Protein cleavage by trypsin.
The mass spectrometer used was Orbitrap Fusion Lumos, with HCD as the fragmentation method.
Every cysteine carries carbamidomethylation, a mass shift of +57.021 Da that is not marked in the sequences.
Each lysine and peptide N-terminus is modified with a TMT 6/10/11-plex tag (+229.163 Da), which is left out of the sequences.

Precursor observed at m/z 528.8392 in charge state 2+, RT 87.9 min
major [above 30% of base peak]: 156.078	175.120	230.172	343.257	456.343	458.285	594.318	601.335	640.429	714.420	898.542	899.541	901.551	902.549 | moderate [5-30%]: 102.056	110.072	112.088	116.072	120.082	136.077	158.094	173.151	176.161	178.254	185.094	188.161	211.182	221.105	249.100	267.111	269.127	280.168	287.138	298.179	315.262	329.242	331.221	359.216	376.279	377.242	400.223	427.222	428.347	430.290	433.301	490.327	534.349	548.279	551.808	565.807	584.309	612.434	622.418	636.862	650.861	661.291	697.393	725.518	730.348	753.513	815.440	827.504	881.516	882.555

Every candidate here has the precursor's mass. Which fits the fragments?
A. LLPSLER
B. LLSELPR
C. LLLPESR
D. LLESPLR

LLPSLER, labeled A. Matched b and y ions per candidate: 8 for A, 6 for B, 6 for C and 6 for D.

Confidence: 0.98
Annotated peaks: 102.056 = immonium E; 112.088 = immonium R-NH3; 158.094 = y1-NH3; 175.120 = y1; 230.172 = cleaved tag; 280.168 = int LPS-H2O; 287.138 = y2-NH3; 298.179 = int LPS; 315.262 = a1; 343.257 = b1; 400.223 = y3-NH3; 427.222 = int PSLE; 428.347 = a2; 456.343 = b2; 584.309 = y5-NH3; 601.335 = y5; 612.434 = a4; 622.418 = b4-H2O; 640.429 = b4; 697.393 = y6-NH3; 714.420 = y6; 725.518 = a5; 753.513 = b5; 882.555 = b6